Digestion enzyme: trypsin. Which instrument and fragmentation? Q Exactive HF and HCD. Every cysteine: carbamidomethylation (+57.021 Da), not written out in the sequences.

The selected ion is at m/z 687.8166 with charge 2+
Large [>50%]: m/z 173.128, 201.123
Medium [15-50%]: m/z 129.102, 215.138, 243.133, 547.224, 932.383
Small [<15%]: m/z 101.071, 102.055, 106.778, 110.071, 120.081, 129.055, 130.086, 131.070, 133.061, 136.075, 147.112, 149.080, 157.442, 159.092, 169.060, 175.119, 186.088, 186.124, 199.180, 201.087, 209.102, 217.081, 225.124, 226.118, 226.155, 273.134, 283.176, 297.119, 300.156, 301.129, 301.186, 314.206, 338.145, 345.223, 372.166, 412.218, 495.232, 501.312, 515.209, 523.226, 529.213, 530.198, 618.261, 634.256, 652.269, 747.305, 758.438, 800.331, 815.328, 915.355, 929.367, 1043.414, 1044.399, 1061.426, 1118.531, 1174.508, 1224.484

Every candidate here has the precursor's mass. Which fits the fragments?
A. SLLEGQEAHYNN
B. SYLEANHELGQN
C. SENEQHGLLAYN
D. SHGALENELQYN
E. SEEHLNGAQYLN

A = SLLEGQEAHYNN. Matches (b and y ions) = 9 for A, 1 for B, 2 for C, 1 for D and 2 for E.

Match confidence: firm
Annotation: 173.128 (a2), 201.123 (b2), 932.383 (y8), 243.133 (internal LE), 215.138 (internal LE-CO), 547.224 (y4), 314.206 (b3), 1061.426 (y9), 1174.508 (y10), 110.071 (imm H), 618.261 (y5), 301.129 (internal HY), 915.355 (y8-NH3), 133.061 (y1), 136.075 (imm Y), 530.198 (y4-NH3), 1043.414 (y9-H2O), 102.055 (imm E), 747.305 (y6), 1044.399 (y9-NH3), 225.124 (internal LE-H2O), 372.166 (internal AHY), 338.145 (internal EAH), 201.087 (internal EA), 273.134 (internal HY-CO), 101.071 (imm Q), 300.156 (internal LEG), 186.088 (internal GQ), 529.213 (y4-H2O), 209.102 (internal AH)